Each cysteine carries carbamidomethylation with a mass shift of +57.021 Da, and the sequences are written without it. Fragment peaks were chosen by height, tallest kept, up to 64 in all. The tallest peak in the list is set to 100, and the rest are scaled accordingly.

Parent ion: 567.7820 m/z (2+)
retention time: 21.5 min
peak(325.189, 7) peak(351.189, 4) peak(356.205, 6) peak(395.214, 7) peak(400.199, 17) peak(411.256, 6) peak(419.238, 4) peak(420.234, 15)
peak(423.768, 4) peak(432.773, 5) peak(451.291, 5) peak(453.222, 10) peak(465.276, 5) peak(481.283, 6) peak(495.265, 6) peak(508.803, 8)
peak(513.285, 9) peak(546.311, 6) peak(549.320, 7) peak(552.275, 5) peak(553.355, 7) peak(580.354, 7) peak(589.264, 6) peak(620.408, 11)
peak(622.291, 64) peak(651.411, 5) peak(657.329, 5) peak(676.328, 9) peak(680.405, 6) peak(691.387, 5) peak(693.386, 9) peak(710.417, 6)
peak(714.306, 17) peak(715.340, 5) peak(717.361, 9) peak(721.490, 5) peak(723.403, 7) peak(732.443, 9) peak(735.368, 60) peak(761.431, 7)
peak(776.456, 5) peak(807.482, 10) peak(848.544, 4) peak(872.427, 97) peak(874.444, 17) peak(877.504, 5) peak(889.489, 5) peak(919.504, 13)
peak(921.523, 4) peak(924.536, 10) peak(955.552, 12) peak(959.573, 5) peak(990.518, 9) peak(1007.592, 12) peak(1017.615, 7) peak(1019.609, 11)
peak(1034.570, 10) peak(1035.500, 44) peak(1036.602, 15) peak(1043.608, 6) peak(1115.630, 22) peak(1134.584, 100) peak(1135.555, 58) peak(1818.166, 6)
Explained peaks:
420.234,y3
622.291,y5
735.368,y6
872.427,y7
1035.500,y8
400.199,b3
513.285,b4
715.340,b6
717.361,y6-H2O
495.265,b4-H2O
Best match: VYHLSDLCK
Estimated probability: 98%
Other contenders: none close
Elemental formula: C50H79N13O15S
Share of listed intensity explained: 37%
Bonds covered: 5 of 8
Protein match: Immunoglobulin J chain (JCHAIN, P01591)
Position in protein: 84-92
Termini: one end was not made by the enzyme
Residues the ladder does not order: S5-D6, L7-K9

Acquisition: Species of origin: Homo sapiens. The proteins underwent trypsin digestion. The mass spectrometer used for acquisition was maXis.